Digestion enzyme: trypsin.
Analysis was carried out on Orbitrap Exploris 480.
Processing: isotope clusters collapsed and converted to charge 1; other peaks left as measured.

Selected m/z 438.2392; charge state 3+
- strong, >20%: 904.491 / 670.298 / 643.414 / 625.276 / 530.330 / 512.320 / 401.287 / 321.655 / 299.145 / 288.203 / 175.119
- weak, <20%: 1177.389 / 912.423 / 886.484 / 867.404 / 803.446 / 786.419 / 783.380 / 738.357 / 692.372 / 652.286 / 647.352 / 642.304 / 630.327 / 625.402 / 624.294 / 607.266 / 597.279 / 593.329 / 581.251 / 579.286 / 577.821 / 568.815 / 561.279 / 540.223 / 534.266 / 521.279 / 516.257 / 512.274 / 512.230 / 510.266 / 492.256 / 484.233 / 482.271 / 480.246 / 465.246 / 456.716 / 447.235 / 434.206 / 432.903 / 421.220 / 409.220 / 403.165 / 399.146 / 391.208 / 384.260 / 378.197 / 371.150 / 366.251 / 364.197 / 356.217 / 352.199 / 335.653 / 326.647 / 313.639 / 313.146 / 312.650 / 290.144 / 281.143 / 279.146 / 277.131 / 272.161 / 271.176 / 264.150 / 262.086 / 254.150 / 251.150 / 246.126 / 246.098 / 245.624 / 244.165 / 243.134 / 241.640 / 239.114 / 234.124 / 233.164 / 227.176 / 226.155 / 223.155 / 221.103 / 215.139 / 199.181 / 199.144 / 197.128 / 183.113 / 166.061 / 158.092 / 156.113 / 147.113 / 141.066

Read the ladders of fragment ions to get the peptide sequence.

Taking the precursor at m/z 438.2392 with its charge of 3+, we get a neutral mass of 1311.696 Da.

From a start of water plus a proton (19.018), the y ions read from the C-terminal end:
y1 175.119: +156.101 = R
y2 288.203: +113.084 = L/I
y3 401.287: +113.084 = L/I
y4 530.330: +129.043 = E
y5 643.414: +113.084 = L/I
y6 803.446: +160.032 = C(+57.02)
y7 904.491: +101.045 = T
Subtract the last y ion from the whole peptide (MH+): 408.21 = an open gap

b series (read from the N-terminus; start 1.007, a proton):
b? 272.161: +271.154 = an open gap
b? 409.220: +137.059 = H
b? 510.266: +101.046 = T
b? 670.298: +160.032 = C(+57.02)
b? 783.380: +113.082 = L/I
b? 912.423: +129.043 = E
Step from the final b ion to the whole peptide (MH+ - H2O): 382.27 = an open gap

So far the sequence reads [271.154]HTC(cam)LELLR, with masses in place of the unread parts. Leu and Ile weigh the same, so both are written L.

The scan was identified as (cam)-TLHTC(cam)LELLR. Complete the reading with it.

The gap of 271.154 is (cam)-TL, calculated 271.153.
Whole peptide: calculated 1311.697 Da, measured 1311.696.

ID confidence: 0.90
Peak annotations:
y1-NH3 158.092
y1 175.119
int LL-CO 199.181
int LE-CO 215.139
int HT-H2O 221.103
int LH-CO 223.155
int LL 227.176
int HT 239.114
int LE 243.134
a2 244.165
int LH 251.150
b2-H2O 254.150
int TC(cam) 262.086
y2-NH3 271.176
b2 272.161
y2 288.203
b5-H2O²⁺ 326.647
b5²⁺ 335.653
int LHT 352.199
int LEL 356.217
y3-NH3 384.260
b3-H2O 391.208
int HTC(cam) 399.146
y3 401.287
int C(cam)LE 403.165
b3 409.220
b7²⁺ 456.716
a4 482.271
b4-H2O 492.256
b4 510.266
int LHTC(cam) 512.230
y8-H2O²⁺ 512.274
y4-H2O 512.320
y8²⁺ 521.279
y4 530.330
y9-H2O²⁺ 568.815
y9²⁺ 577.821
y5-H2O 625.402
a5 642.304
y5 643.414
b5-H2O 652.286
b5 670.298
b6 783.380
y6-NH3 786.419
y6 803.446
y7-H2O 886.484
y7 904.491
b7 912.423